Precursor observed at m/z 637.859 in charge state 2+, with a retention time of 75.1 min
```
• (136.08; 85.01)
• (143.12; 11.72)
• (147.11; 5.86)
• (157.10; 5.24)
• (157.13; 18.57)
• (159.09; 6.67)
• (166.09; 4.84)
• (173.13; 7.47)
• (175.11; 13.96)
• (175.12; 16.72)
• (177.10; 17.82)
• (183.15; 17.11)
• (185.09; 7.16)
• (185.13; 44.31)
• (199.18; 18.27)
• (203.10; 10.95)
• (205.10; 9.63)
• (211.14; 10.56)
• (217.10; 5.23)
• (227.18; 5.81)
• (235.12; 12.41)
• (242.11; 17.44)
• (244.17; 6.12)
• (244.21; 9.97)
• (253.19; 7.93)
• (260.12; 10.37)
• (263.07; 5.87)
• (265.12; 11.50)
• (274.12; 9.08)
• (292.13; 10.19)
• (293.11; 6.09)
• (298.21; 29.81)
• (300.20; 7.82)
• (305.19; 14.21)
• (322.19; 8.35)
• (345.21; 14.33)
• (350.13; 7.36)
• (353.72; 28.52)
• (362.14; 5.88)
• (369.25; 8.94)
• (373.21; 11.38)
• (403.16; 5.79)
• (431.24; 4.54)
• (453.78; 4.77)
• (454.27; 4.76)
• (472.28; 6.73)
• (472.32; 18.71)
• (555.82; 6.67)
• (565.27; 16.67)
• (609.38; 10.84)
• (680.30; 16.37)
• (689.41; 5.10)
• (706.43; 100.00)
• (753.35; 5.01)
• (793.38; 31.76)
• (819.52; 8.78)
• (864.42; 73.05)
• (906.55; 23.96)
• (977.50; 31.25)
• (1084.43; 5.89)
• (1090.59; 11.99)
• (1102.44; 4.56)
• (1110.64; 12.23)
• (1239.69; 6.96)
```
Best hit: LALIALDNEFR
Chance of being right: 99%
Calculated monoisotopic mass: 1273.7030 Da
Bonds covered: 8 of 10
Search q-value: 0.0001
Organism: Entamoeba histolytica
Measured neutral mass: 1273.703 Da
Labelled peaks:
m/z 157.13: a2
m/z 175.12: y1
m/z 185.13: b2
m/z 298.21: b3
m/z 322.19: y2
m/z 369.25: int ALIA
m/z 565.27: y4
m/z 680.30: y5
m/z 793.38: y6
m/z 864.42: y7
m/z 977.50: y8
m/z 1090.59: y9

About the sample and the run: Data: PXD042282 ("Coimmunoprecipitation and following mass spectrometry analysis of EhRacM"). The sample derives from Entamoeba histolytica HM-1:IMSS. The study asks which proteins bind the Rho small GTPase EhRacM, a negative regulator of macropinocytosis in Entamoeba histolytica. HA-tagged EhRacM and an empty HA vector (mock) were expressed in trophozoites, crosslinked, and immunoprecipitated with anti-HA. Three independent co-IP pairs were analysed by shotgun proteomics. Conditions of this sample: strain: HM-1:IMSS; material: trophozoites; genotype: empty vector (pEhEx-HA mock); treatment: DSP crosslinking; medium: BIS medium; extract: anti-HA co-immunoprecipitation eluate. Proteins were digested with trypsin. Mass spectrometer used: Orbitrap Fusion Lumos.